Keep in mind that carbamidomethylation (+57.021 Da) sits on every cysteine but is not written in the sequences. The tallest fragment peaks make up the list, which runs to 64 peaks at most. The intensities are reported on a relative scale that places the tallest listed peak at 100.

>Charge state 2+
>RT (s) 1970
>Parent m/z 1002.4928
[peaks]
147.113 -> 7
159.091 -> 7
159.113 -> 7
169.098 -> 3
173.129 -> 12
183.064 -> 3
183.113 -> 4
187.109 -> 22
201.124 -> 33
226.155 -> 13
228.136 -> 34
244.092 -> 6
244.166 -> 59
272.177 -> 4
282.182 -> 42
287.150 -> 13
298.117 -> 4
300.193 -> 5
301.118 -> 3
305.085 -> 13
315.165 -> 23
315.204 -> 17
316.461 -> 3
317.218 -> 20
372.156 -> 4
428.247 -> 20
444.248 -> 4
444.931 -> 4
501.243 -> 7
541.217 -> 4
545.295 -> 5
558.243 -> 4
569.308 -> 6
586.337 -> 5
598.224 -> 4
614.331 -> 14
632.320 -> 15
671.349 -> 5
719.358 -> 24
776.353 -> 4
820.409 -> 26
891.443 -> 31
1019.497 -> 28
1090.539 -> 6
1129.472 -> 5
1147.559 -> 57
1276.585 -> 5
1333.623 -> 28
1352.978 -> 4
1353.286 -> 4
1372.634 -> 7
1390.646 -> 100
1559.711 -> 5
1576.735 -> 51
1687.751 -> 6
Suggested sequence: ISVQWGGEGAQATSSTEAPK, probability 0.99
PTMs: none; Molecular formula: C85H134N24O32; Calculated mass: 2002.9596 Da; Precursor mass error: +5.7 ppm; Intensity explained: 88%; Bonds covered: 18 of 19; Protein match: fumarate reductase (NADH) (SMACR_05782, A0A8S8ZKZ3); Position in protein: 492-511; Observed mass: 2002.971 Da; Stretches of unproven order: I1-S2
Matched peaks: 147.113: y1; 244.166: y2; 315.204: y3; 444.248: y4; 545.295: y5; 632.320: y6; 719.358: y7; 820.409: y8; 891.443: y9; 1019.497: y10; 1090.539: y11; 1147.559: y12; 1276.585: y13; 1333.623: y14; 1390.646: y15; 1576.735: y16; 201.124: b2; 300.193: b3; 428.247: b4; 614.331: b5; 671.349: b6; 1372.634: b14; 226.155: y2-H2O; 501.243: y10-H2O^2; 1559.711: y16-NH3; 1687.751: y17-NH3; 183.113: b2-H2O; 282.182: b3-H2O; 173.129: a2; 586.337: a5; 159.113: SV-CO internal; 169.098: AP internal; 187.109: SV internal; 228.136: VQ internal; 244.092: GGE internal; 315.165: SVQ internal; 159.091: imm W

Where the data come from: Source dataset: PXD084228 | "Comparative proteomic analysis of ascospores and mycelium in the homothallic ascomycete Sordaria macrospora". The origin of the sample is Sordaria macrospora. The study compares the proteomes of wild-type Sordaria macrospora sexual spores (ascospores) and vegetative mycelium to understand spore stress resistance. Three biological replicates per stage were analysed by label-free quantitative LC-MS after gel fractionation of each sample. Experimental condition: genotype: wild type; medium: SWG medium. Protein cleavage by trypsin. The mass spectrometer used was Q Exactive HF, with HCD as the fragmentation method.